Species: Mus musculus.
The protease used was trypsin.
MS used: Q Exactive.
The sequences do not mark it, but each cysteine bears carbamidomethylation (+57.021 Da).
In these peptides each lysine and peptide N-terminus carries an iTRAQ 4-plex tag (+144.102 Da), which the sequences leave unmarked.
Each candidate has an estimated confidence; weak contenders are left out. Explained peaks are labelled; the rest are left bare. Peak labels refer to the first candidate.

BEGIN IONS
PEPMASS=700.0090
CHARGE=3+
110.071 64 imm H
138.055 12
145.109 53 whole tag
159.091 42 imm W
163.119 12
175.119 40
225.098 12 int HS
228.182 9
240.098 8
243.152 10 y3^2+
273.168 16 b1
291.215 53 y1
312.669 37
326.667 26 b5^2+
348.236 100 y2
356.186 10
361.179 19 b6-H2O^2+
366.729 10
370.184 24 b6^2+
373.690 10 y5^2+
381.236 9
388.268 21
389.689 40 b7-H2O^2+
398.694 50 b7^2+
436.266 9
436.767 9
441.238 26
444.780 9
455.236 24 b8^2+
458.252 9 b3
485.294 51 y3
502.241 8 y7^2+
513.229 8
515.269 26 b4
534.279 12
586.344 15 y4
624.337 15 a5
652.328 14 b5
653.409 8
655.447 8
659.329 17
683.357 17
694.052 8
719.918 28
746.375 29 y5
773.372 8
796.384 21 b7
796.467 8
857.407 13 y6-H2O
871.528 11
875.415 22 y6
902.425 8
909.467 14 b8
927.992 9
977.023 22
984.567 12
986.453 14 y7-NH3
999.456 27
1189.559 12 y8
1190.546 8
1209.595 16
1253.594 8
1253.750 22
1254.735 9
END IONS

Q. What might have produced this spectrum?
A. {"QQGGHSGLWQECTHGK": 0.99}

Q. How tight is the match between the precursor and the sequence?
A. The theoretical m/z is 700.0091, which gives an error of -0.1 ppm.

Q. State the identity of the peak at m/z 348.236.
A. It is y2 at m/z 348.236: the last 2 residues (GK), charge 1+.

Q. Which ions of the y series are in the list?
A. y1, y2, y3, y4, y5, y6, y7 and y8.